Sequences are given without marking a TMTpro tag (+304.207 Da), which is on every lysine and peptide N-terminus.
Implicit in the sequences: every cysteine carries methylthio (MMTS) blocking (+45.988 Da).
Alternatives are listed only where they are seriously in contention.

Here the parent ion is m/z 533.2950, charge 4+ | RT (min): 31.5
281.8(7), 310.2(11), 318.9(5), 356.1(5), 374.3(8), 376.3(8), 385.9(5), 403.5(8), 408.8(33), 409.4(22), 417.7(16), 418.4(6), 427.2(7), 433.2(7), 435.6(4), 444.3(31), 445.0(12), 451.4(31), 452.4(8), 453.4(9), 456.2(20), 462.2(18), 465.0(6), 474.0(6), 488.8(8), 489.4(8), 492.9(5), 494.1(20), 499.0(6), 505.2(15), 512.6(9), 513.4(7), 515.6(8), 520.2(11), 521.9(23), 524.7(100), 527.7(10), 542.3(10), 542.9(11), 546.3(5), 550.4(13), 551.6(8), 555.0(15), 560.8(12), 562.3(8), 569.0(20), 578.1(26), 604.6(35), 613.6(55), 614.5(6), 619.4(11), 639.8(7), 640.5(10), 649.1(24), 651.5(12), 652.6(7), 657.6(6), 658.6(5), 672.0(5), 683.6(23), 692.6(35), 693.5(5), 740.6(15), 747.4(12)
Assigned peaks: b1 (376.3); y1 (451.4); y1+i (452.4); b8(2+) (488.8); b2 (505.2); b9(2+) (524.7); y2 (550.4); b3 (562.3); y8(2+) (578.1); y9-H2O(2+) (604.6); y9(2+) (613.6); b4 (619.4); y10(2+) (649.1); y3 (651.5); b12(2+) (672.0); y11(2+) (692.6); b13(2+) (740.6); b5 (747.4)
Top candidate: AEGGQSAAAHSAHTVK - firm
Modified residues: only the fixed ones | Formula: C78[13C]14H150N24[15N]4O29 | Monoisotopic mass: 2129.1475 Da | Matched intensity: 45% | Species: Homo sapiens | Stretches of unproven order: H10-A12

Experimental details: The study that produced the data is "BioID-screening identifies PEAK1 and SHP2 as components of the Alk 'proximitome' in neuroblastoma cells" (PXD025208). Biological source: Homo sapiens. Streptavidin pull-down of biotinylated proteins, on-bead LysC/trypsin digestion, TMTpro 16-plex labelling, high-pH reversed-phase fractionation into 5 fractions; nanoLC C18 on Orbitrap Fusion Lumos, SPS-MS3 reporter quantitation. Sample details: strain: neuroblastoma cell line expressing inducible ALK-BirA*; material: cells; extract: streptavidin pull-down of biotinylated proteins. Digest: trypsin. Tandem mass spectra were obtained on Orbitrap Fusion Lumos by means of CID fragmentation. Fragment tolerance: 0.5 m/z.